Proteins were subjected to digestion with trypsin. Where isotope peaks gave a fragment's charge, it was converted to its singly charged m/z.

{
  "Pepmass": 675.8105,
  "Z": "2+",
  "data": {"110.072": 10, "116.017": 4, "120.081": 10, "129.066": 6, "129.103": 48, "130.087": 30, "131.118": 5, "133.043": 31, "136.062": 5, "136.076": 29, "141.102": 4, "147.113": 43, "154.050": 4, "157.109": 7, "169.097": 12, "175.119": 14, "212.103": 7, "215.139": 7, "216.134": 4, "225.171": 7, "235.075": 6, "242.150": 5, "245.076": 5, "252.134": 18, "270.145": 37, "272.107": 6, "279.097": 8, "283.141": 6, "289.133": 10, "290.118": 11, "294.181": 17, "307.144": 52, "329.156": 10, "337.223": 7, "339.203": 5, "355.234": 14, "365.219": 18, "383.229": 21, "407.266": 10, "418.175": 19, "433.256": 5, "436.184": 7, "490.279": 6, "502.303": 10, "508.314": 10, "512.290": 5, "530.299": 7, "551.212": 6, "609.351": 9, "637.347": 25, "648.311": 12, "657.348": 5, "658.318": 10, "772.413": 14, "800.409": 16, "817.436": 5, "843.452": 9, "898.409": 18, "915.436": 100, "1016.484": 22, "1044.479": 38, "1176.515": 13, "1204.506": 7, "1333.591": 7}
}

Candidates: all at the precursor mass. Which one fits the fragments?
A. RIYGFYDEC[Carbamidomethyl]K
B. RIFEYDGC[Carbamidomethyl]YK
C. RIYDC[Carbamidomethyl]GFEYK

A
Matched b and y ions: 11 for A, 2 for B and 3 for C.

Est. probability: 0.99
Matched peaks:
915.436  b7
307.144  y2
129.103  y1-H2O
147.113  y1
1044.479  b8
133.043  immonium C(cam)
130.087  y1-NH3
136.076  immonium Y
637.347  b5
1016.484  a8
418.175  y3-H2O
898.409  b7-NH3
800.409  b6
772.413  a6
1176.515  a9
290.118  y2-NH3
120.081  immonium F
289.133  y2-H2O
609.351  a5
279.097  internal YD
436.184  y3
1204.506  b9
490.279  b4
551.212  y4
245.076  internal DE
433.256  b3